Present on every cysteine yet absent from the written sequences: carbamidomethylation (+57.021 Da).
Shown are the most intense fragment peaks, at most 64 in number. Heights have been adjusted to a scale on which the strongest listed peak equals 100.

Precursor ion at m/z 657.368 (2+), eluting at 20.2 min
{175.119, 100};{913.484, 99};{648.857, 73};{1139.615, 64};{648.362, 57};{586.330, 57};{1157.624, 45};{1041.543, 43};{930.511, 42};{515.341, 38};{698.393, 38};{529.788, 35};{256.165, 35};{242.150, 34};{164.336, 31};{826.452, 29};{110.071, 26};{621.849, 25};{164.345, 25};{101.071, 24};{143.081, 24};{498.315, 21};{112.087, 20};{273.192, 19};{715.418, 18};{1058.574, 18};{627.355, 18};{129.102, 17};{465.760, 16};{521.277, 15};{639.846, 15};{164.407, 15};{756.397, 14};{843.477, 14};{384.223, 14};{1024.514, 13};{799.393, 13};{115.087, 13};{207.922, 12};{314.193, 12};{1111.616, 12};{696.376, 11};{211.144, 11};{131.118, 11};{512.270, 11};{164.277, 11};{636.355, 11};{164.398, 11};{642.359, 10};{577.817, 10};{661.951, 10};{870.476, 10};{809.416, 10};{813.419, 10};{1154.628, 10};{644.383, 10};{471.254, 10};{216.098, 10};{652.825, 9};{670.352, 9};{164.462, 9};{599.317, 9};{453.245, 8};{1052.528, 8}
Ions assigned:
y1: 175.119
y4: 515.341
y5: 644.383
y6: 715.418
y7: 843.477
y8: 930.511
y8 2+: 465.760
y9: 1058.574
y9 2+: 529.788
y10 2+: 586.330
y11 2+: 621.849
b2: 143.081
b3: 256.165
b4: 384.223
b5: 471.254
b6: 599.317
b7: 670.352
b8: 799.393
b11: 1139.615
y2-NH3: 314.193
y4-NH3: 498.315
y5-NH3: 627.355
y6-NH3: 698.393
y7-NH3: 826.452
y8-NH3: 913.484
y9-NH3: 1041.543
y9-NH3 2+: 521.277
y10-NH3: 1154.628
y10-NH3 2+: 577.817
b5-H2O: 453.245
a2: 115.087
a7: 642.359
a11: 1111.616
precursor-H2O 2+: 648.362
precursor-NH3 2+: 648.857
int QS: 216.098
int LQ: 242.150
Imm-Q: 101.071
Imm-R-NH3: 112.087
Putative peptide: AALQSQAEALRR
Confidence: confident
Modified residues: none | Formula: C54H96N20O18 | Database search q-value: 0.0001 | Protein's organism: Homo sapiens | Measured neutral mass: 1312.721 Da

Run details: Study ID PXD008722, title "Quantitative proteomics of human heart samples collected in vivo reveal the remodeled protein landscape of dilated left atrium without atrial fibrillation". Sample: Homo sapiens. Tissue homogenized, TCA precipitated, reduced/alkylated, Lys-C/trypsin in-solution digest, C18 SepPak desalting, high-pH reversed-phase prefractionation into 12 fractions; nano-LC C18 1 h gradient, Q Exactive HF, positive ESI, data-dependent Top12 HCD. Experimental condition: material: right atrium biopsy; clinical group: mitral valve regurgitation; fraction: 7. Protease for the digest: trypsin. MS/MS fragmentation: HCD.